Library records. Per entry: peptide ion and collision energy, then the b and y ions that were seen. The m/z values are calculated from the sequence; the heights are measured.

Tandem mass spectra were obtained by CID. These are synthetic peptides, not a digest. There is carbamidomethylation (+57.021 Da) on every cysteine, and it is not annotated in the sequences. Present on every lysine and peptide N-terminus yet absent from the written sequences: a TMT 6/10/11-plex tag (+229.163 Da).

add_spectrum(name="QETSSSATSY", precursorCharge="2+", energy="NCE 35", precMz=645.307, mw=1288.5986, peakList=[(269.113,467,"y2"),(370.161,267,"y3"),(441.198,133,"y4"),(487.271,133,"b2"),(528.230,200,"y5"),(588.319,267,"b3"),(615.262,333,"y6"),(675.351,133,"b4"),(702.294,67,"y7"),(762.383,133,"b5"),(803.342,67,"y8"),(849.415,200,"b6"),(920.452,733,"b7"),(1021.500,1000,"b8"),(1108.532,67,"b9")])

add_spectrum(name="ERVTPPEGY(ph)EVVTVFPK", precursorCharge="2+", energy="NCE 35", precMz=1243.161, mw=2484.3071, peakList=[(359.213,20,"b1"),(376.276,160,"y1"),(473.328,1000,"y2"),(515.314,100,"b2"),(574.350,10,"y8++"),(614.382,60,"b3"),(620.397,600,"y3"),(669.818,10,"b9++"),(715.430,480,"b4"),(719.465,90,"y4"),(734.340,40,"b10++"),(783.874,60,"b11++"),(788.897,10,"y11++"),(812.483,50,"b5"),(820.513,360,"y5"),(833.408,80,"b12++"),(837.423,20,"y12++"),(883.932,30,"b13++"),(909.536,40,"b6"),(919.581,110,"y6"),(933.466,30,"b14++"),(936.473,20,"y14++"),(986.008,20,"y15++"),(1007.000,60,"b15++"),(1018.650,70,"y7"),(1038.578,430,"b7"),(1055.527,110,"b16++"),(1064.058,80,"y16++"),(1095.600,30,"b8"),(1147.692,50,"y8"),(1338.629,30,"b9"),(1390.722,20,"y9"),(1447.744,190,"y10"),(1467.672,60,"b10"),(1566.740,60,"b11"),(1576.786,20,"y11"),(1665.809,210,"b12"),(1673.839,170,"y12"),(1766.856,30,"b13"),(1770.892,470,"y13"),(1865.925,190,"b14"),(1871.939,30,"y14"),(1971.008,20,"y15")])

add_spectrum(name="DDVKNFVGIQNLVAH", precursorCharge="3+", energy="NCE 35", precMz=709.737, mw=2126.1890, peakList=[(227.114,60,"y2"),(326.182,20,"y3"),(345.197,90,"b1"),(439.266,10,"y4"),(458.779,20,"b4++"),(460.224,60,"b2"),(515.800,180,"b5++"),(553.309,20,"y5"),(559.292,20,"b3"),(589.335,60,"b6++"),(638.869,250,"b7++"),(667.379,180,"b8++"),(681.368,60,"y6"),(723.922,190,"b9++"),(787.951,210,"b10++"),(794.452,10,"y7"),(834.493,80,"y13++"),(844.972,550,"b11++"),(851.473,30,"y8"),(892.007,150,"y14++"),(901.514,750,"b12++"),(916.550,10,"b4"),(951.048,840,"b13++"),(986.567,1000,"b14++"),(1097.610,40,"y10"),(1276.730,20,"b7")])

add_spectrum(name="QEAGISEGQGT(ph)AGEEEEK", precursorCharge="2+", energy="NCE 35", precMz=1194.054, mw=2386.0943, peakList=[(358.229,70,"b1"),(376.276,150,"y1"),(487.271,210,"b2"),(505.318,130,"y2"),(558.308,170,"b3"),(615.330,250,"b4"),(629.774,30,"y9++"),(634.361,160,"y3"),(722.314,10,"y11++"),(728.414,410,"b5"),(763.404,200,"y4"),(786.835,10,"y12++"),(815.446,150,"b6"),(830.351,70,"y13++"),(886.893,30,"y14++"),(892.446,120,"y5"),(915.404,40,"y15++"),(944.489,670,"b7"),(949.468,540,"y6"),(1001.510,140,"b8"),(1015.444,80,"y17++"),(1020.505,1000,"y7"),(1129.569,710,"b9"),(1258.540,50,"y9"),(1367.604,20,"b11"),(1438.641,20,"b12"),(1443.620,260,"y11"),(1495.663,30,"b13"),(1624.705,50,"b14"),(1659.695,140,"y13"),(1753.748,60,"b15"),(1772.779,20,"y14"),(1829.800,50,"y15"),(1882.791,60,"b16"),(1900.838,60,"y16")])